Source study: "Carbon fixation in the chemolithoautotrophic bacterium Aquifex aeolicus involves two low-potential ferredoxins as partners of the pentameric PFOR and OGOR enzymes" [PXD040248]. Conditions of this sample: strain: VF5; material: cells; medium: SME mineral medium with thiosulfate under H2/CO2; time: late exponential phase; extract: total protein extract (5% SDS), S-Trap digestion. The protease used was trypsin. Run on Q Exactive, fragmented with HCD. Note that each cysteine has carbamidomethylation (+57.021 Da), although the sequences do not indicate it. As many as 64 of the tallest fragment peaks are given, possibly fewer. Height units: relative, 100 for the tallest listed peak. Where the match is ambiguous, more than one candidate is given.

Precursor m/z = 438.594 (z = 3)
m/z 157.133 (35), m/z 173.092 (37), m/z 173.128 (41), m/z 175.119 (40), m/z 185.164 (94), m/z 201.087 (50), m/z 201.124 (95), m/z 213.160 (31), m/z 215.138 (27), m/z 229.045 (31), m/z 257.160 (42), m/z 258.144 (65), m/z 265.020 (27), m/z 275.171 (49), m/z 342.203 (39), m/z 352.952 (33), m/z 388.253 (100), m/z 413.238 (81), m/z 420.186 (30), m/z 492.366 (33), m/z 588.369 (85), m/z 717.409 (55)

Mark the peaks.
y2 +QK: 275.171
y3 +I: 388.253
y5 +SI: 588.369
y6 +E: 717.409
b2 +LV: 213.160
b3 +E: 342.203
b4 +A: 413.238
y2-18: 257.160
y2-17: 258.144
a2: 185.164
int. EA-28: 173.092
int. SI-28: 173.128
int. EA: 201.087
int. SI: 201.124

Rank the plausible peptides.
LVEAIAESIIQK (0.99)

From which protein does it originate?
DUF507 family protein (aq_1752, O67633), residues 7 to 18.

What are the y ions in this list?
y2, y3, y5 and y6.

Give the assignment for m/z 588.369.
The m/z 588.369 peak is y5, meaning the last 5 residues (SIIQK), charge 1+.

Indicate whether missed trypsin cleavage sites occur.
There are none.